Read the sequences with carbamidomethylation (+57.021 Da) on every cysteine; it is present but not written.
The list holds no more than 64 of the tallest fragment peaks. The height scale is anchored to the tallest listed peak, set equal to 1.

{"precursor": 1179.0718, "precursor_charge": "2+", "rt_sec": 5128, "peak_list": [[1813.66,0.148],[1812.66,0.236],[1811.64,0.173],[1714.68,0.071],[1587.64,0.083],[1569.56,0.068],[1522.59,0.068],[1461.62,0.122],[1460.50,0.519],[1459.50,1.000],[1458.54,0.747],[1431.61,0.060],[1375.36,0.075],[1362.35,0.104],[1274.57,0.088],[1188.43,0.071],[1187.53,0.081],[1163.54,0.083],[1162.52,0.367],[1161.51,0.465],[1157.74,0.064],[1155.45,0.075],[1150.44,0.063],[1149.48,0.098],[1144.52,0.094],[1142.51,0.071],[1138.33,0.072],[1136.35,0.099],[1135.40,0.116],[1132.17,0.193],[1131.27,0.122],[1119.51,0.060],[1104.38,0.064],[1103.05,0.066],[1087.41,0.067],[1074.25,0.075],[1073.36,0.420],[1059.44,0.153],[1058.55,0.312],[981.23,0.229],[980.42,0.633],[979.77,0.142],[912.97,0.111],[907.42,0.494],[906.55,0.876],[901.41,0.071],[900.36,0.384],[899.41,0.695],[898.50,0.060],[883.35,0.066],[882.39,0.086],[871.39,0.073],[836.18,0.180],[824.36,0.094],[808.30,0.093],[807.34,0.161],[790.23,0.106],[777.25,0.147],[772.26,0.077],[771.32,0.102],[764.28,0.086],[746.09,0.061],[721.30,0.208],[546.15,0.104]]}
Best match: LVWFPGAQPPEWLDGSMVGDR - fairly confident
Monoisotopic mass: 2356.1310 Da
Precursor error: -0.8 ppm
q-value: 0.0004
Neutral mass: 2356.129 Da
Stretches of unproven order: L1-V2, G6-A7, P9-E11, W12-L13, G15-R21
Assignments:
| m/z | ion |
|---|---|
| 721.30 | y7 |
| 836.18 | y8 |
| 1135.40 | y10 |
| 1458.54 | y13 |
| 1714.68 | y16 |
| 1811.64 | y17 |
| 906.55 | y17 2+ |
| 980.42 | y18 2+ |
| 1073.36 | y19 2+ |
| 546.15 | b4 |
| 771.32 | b7 |
| 899.41 | b8 |
| 1569.56 | y14-NH3 |
| 882.39 | b8-NH3 |
| 871.39 | a8 |
| 900.36 | b8 13C |
| 1136.35 | y10 13C |
| 1812.66 | y17 13C |

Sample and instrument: Digestion of the proteins employed trypsin. Frag. method: CID. Fragments were measured at unit resolution, so match them within 0.5 m/z.